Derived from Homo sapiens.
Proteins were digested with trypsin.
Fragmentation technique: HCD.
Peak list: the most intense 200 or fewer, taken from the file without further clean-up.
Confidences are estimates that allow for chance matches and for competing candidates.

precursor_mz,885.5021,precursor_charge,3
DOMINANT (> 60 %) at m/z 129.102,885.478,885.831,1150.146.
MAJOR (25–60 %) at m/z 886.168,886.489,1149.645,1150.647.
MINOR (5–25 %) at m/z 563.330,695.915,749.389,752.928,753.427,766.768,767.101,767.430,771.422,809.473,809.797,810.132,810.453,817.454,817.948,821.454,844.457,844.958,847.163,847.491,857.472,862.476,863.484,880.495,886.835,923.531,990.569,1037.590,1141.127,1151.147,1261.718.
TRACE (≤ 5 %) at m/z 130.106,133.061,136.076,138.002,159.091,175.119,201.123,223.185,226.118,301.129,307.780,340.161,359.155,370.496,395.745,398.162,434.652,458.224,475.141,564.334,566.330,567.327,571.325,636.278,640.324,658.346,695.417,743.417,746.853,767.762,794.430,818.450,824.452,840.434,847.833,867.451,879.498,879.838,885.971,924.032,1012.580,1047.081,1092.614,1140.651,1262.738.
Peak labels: 175.119 y1+, 201.123 a2+, 226.118 PQ internal, 340.161 PQN internal, 359.155 DDK internal, 563.330 y5+, 564.334 y5+ isotope, 566.330 PQNLL internal, 695.417 y13++, 749.389 y7+, 752.928 y14++, 753.427 y14++ isotope, 766.768 y21+++, 767.101 y21+++ isotope, 767.430 y21+++ 2nd isotope, 767.762 y21+++ 3rd isotope, 810.453 y15++, 824.452 b15-NH3++, 844.457 y8-H2O+, 847.163 y23+++, 847.491 y23+++ isotope, 847.833 y23+++ 2nd isotope, 862.476 y8+, 863.484 y8+ isotope, 879.498 prec-H2O+++, 879.838 prec-H2O+++ isotope, 923.531 y17++, 924.032 y17++ isotope, 990.569 y9+, 1037.590 b19-H2O++, 1092.614 y20-NH3++, 1140.651 y21-H2O++, 1141.127 y21-NH3++, 1149.645 y21++, 1150.146 y21++ isotope, 1150.647 y21++ 2nd isotope, 1151.147 y21++ 3rd isotope, 1261.718 y12+
Ranked matches: {"DLKPQNLLIDDKGTIKLADFGLAR": "high"}
Chemical formula: C119H200N32O36
Calculated mass: 2653.4803 Da
Intensity explained: 42%
Bond coverage: 12 of 23
Protein match: Cyclin-dependent kinase 1 (CDK1, P06493)
Location: 128-151
Species: Homo sapiens
Order taken from the database: L2-K3, P4-L7, G13-I15, A18-D19, F20-A23